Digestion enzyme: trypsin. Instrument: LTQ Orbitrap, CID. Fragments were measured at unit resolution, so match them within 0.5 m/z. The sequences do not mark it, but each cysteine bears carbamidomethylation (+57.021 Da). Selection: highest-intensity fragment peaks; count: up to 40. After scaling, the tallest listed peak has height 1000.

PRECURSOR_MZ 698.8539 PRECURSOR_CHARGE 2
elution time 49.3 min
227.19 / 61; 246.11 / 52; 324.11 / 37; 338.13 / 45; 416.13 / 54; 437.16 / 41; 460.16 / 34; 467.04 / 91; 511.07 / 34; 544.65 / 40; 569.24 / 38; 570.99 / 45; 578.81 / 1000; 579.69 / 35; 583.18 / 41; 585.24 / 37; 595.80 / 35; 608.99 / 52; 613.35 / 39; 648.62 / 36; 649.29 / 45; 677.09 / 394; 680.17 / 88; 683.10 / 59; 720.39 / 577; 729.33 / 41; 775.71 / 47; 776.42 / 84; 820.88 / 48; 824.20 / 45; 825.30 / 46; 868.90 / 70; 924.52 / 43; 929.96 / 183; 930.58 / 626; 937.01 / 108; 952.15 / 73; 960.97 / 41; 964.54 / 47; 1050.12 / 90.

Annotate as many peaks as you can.
460.16 y4 | 720.39 y6 | 930.58 y8 | 578.81 y10²⁺ | 338.13 b3 | 467.04 b4 | 677.09 b6 | 937.01 b8 | 1050.12 b9 | 649.29 a6

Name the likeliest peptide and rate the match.
[Gln->pyro-Glu]-QEPEPLPYLAEK
Estimated confidence: 0.98

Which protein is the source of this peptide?
Fumarylacetoacetase (FAH, Q6H7M1), residues 292 to 303; it is shared, with other genes numbering 1.

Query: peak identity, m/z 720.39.
The signal at m/z 720.39 corresponds to y6, namely the last 6 residues (PYLAEK), charge 1+.